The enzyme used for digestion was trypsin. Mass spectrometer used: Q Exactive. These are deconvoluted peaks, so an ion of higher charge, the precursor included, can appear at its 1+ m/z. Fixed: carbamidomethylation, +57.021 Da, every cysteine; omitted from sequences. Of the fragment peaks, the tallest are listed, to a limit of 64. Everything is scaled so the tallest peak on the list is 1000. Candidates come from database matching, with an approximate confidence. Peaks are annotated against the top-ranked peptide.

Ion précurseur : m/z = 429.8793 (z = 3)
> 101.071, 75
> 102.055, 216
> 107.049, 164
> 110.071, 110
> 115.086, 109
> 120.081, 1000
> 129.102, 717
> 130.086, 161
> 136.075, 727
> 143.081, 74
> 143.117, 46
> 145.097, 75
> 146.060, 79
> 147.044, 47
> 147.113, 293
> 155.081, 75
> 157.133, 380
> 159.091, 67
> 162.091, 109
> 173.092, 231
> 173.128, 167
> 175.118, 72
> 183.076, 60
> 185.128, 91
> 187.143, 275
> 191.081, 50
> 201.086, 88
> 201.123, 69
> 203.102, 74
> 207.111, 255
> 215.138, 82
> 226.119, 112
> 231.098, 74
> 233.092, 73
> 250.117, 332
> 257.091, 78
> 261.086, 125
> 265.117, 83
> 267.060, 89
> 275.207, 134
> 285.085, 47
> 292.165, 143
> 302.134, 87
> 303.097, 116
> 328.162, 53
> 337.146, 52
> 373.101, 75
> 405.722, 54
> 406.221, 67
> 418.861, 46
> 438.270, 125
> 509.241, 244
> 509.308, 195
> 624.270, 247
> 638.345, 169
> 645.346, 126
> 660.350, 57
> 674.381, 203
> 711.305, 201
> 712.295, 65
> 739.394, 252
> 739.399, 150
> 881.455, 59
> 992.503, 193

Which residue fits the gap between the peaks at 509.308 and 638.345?
Between the peaks lies a gap of 129.037, matching glutamate (E), for which the residue mass is 129.043.

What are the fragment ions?
102.055 = E immonium | 129.102 = y1-H2O | 130.086 = y1-NH3 | 136.075 = Y immonium | 147.113 = y1 | 250.117 = a2 | 261.086 = b2-NH3 | 275.207 = y2 | 302.134 = internal-ATE | 405.722 = y7++ | 438.270 = y3 | 509.308 = y4 | 638.345 = y5 | 739.399 = y6 | 992.503 = y9-H2O

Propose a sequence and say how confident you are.
NYEAATEAYKK (99%)

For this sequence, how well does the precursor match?
Theoretical m/z 429.8787; mass error +1.4 ppm.

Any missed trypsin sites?
Yes, 1; the enzyme did not cut after K10.

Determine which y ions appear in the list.
y1, y2, y3, y4, y5, y6 and y7.

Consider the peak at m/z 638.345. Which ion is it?
Ion: y5. m/z: 638.345. Corresponds to the last 5 residues (EAYKK), charge 1+.